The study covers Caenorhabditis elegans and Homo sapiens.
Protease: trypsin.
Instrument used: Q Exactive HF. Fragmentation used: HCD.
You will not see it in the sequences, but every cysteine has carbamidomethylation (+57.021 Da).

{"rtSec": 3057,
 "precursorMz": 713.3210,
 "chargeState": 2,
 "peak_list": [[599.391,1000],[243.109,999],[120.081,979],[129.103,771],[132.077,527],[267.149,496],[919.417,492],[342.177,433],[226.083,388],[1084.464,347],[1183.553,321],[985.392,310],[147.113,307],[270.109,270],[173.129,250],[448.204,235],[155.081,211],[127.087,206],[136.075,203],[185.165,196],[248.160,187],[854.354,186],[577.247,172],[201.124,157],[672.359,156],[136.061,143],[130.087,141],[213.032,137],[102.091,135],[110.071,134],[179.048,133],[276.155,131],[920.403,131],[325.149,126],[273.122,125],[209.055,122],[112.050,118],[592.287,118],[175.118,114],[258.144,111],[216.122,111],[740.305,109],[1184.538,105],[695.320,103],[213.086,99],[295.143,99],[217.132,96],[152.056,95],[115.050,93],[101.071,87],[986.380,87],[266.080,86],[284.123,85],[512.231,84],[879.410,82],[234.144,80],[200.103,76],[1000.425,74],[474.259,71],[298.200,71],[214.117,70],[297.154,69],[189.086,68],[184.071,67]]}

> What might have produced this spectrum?
NQVVMNYEGDEK
Confidence in the match: 99%

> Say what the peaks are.
- 147.113: y(1)
- 276.155: y(2)
- 448.204: y(4)
- 577.247: y(5)
- 740.305: y(6)
- 854.354: y(7)
- 985.392: y(8)
- 1084.464: y(9)
- 243.109: b(2)
- 342.177: b(3)
- 129.103: y(1)-18
- 130.087: y(1)-17
- 258.144: y(2)-18
- 226.083: b(2)-17
- 325.149: b(3)-17
- 101.071: imm(Q)
- 136.075: imm(Y)

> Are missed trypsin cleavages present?
The peptide contains none.

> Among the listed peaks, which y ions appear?
y1, y2, y4, y5, y6, y7, y8 and y9.

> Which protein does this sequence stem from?
Solute carrier organic anion transporter family member (CELE_Y32F6B.1, O62421, Caenorhabditis elegans), residues 144 to 155.

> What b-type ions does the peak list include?
b2 and b3.